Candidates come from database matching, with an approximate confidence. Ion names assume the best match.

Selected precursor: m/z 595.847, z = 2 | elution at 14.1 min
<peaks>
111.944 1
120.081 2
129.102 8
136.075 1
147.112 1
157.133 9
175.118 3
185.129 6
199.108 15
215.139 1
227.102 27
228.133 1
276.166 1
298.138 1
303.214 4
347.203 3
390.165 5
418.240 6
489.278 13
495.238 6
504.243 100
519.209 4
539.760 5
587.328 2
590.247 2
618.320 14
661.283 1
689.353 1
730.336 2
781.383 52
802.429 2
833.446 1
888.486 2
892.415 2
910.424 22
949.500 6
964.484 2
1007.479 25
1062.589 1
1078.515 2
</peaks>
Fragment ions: 175.118 [y1 +R], 303.214 [y2 +K], 418.240 [y3 +D], 689.353 [y6 +DGV], 802.429 [y7 +L], 949.500 [y8 +F], 1062.589 [y9 +I], 888.486 [b8], 587.328 [prec-NH3^2+], 120.081 [F immonium]
Suggested sequence: KIFLDGVDKR
ID confidence: 0.90
Molecular formula: C54H91N15O15
Backbone bonds with an ion: 7 of 9
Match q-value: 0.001
Apparently also in the isolation window: LAPEYEAAATR/2 at m/z 596.30, with 185.129 [b2], 276.166 [y2], 347.203 [y3], 489.278 [y5], 618.320 [y6], 781.383 [y7], 910.424 [y8], 1007.479 [y9], 1078.515 [y10]

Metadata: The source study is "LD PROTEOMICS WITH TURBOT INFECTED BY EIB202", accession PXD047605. organism=Scophthalmus maximus. Liver homogenised in sucrose buffer, lipid droplets purified by ultracentrifugation and washing, proteins extracted; 4D label-free LC-MS/MS on Q Exactive HF. Conditions of this sample: material: liver lipid droplets; time: 48 hours post-injection; treatment: PBS injection (control). Protease for the digest: trypsin. Instrument = Q Exactive HF; fragmentation = HCD.